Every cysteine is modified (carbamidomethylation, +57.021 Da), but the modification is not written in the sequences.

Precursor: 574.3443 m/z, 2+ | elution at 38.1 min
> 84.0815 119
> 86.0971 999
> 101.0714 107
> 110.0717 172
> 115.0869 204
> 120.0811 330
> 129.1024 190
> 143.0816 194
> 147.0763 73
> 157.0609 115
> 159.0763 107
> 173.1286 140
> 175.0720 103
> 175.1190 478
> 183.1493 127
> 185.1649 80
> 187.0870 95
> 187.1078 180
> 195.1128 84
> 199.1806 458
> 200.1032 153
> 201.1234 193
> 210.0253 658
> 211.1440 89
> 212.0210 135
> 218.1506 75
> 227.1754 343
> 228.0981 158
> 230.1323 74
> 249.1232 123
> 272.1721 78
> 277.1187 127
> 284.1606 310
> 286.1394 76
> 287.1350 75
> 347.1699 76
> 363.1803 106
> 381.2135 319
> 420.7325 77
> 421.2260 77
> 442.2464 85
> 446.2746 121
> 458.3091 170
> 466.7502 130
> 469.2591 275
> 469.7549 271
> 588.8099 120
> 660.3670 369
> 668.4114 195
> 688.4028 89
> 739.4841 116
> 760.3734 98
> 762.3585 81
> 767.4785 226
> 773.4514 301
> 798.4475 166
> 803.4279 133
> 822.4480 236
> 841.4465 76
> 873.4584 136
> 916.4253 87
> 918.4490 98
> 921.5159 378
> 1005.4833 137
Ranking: {"ILVADRVPPPA": "99%"}
Mods: none
Chemical formula: C53H90N14O14
Calculated mass: 1146.6761 Da
Mass error: -1.8 ppm
Intensity explained: 33%
Bonds covered: 6 of 10
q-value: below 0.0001
From protein: S-adenosyl-L-methionine-dependent methyltransferase (FRAAL3616, Q0RJQ3)
Residues: 293-303
Taxon: Frankia alni
Peak identities: 187.11: y_2, 284.16: y_3, 381.21: y_4, 822.45: y_8, 921.52: y_9, 227.18: b_2, 668.41: b_6, 767.48: b_7, 199.18: a_2, 739.48: a_7, 286.14: int VAD, 86.10: immonium L/I

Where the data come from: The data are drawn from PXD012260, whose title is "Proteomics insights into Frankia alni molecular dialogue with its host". The sample was taken from Frankia alni ACN14a. Sample details: strain: ACN14a. The protease used was trypsin. Measurements were performed with Q Exactive as the instrument.